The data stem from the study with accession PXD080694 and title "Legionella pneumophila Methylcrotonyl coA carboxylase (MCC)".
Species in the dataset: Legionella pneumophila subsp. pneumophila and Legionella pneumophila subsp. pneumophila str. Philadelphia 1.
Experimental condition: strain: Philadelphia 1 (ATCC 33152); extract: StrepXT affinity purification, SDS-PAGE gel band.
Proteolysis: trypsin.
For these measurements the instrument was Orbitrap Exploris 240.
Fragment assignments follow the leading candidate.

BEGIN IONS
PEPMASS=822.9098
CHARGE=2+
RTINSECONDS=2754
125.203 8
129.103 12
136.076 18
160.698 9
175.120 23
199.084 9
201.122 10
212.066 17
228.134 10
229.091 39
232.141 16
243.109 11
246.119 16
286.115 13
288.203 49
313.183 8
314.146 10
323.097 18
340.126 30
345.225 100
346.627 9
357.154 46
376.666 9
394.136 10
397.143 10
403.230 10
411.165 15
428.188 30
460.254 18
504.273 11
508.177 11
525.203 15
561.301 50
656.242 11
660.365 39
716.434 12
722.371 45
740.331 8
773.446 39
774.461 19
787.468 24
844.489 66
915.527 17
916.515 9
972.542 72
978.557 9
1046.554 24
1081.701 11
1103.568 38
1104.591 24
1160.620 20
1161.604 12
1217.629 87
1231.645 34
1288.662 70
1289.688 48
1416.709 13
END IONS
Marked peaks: 175.120 y1, 288.203 y2, 460.254 y3, 561.301 y4, 660.365 y5, 773.446 y6, 844.489 y7, 972.542 y8, 1103.568 y9, 1217.629 y10, 1288.662 y11, 1416.709 y12, 229.091 b2, 357.154 b3, 428.188 b4, 212.066 b2-NH3, 340.126 b3-NH3, 411.165 b4-NH3, 525.203 b5-NH3, 656.242 b6-NH3, 201.122 internal VT, 243.109 internal NQ, 314.146 internal NQA
Candidates, best first:
1. NNQANMQALVTD(+57.02)LR | 70%
Observed mass: 1643.805 Da